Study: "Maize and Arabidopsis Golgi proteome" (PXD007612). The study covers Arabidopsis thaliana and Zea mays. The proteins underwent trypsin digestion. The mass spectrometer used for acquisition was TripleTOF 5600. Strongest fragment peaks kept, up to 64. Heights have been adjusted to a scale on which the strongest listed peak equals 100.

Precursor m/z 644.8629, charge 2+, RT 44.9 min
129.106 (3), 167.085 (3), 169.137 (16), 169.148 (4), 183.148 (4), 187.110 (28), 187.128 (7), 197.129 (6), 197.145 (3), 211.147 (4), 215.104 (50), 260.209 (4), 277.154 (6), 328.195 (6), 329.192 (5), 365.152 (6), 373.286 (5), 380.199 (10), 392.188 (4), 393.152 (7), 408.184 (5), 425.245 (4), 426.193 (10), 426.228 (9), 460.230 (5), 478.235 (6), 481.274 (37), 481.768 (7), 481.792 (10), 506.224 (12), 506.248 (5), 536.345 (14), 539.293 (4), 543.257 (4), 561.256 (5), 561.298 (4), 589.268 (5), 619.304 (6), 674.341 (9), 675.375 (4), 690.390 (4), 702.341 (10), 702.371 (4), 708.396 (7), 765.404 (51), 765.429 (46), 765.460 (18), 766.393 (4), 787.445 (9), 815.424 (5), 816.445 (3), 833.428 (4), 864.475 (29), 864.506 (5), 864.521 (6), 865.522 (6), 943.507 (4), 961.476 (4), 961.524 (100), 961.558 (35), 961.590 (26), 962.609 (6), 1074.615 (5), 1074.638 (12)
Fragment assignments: 373.286 [y3], 536.345 [y4], 708.396 [y6], 765.404 [y7], 864.475 [y8], 961.524 [y9], 481.274 [y9^2+], 1074.615 [y10], 215.104 [b2], 328.195 [b3], 425.245 [b4], 129.106 [y1-H2O], 690.390 [y6-H2O], 943.507 [y9-H2O], 187.110 [a2], 169.137 [internal PV-CO], 183.148 [internal LP-CO], 197.129 [internal PV], 211.147 [internal LP], 277.154 [internal YL], 392.188 [internal DYL], 589.268 [internal PVGGDY], 481.768 [y9^2+ isotope]
Best match: DVLPVGGDYLLK - very high
Modifications: none
Precursor mass error: +2.9 ppm
Share of listed intensity explained: 53%
Bonds covered: 7 of 11
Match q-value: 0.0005
Order not fixed by the main ion series: D1-V2, G7-D8, L10-K12